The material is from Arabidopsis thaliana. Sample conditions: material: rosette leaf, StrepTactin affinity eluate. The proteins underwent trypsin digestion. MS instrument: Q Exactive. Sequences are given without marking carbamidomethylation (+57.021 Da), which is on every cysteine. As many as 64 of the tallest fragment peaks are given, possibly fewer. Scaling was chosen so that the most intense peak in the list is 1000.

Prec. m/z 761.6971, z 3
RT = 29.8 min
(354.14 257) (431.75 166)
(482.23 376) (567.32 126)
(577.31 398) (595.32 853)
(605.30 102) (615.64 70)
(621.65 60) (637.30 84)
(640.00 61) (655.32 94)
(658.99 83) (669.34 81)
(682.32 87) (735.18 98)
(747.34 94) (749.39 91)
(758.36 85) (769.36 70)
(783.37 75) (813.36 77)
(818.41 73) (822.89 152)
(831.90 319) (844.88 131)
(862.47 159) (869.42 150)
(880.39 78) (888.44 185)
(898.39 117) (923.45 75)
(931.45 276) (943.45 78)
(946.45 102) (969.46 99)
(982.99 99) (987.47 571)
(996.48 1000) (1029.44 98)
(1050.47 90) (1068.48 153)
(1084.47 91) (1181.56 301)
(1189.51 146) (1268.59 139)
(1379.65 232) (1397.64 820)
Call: THDKIPGLTMDQTSHISEWS, probability 99%
Elemental formula: C98H151N27O34S | Calculated mass: 2282.0637 Da | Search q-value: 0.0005 | Observed mass: 2282.069 Da | Cleavage: one end was not made by the enzyme | Order not fixed by the main ion series: T1-D3, P6-G7, T9-M10, T13-S14, S17-E18, W19-S20
Fragment annotation: 758.36 -> y6; 1189.51 -> y10; 844.88 -> y15²⁺; 354.14 -> b3 +THD; 482.23 -> b4 +K; 595.32 -> b5 +I; 749.39 -> b7 +PG; 862.47 -> b8 +L; 431.75 -> b8²⁺; 605.30 -> b11²⁺ +TMD; 669.34 -> b12²⁺ +Q; 831.90 -> b15²⁺ +TSH; 888.44 -> b16²⁺ +I; 996.48 -> b18²⁺ +SE; 577.31 -> b5-H2O; 822.89 -> b15-H2O²⁺; 923.45 -> b17-NH3²⁺; 987.47 -> b18-H2O²⁺; 567.32 -> a5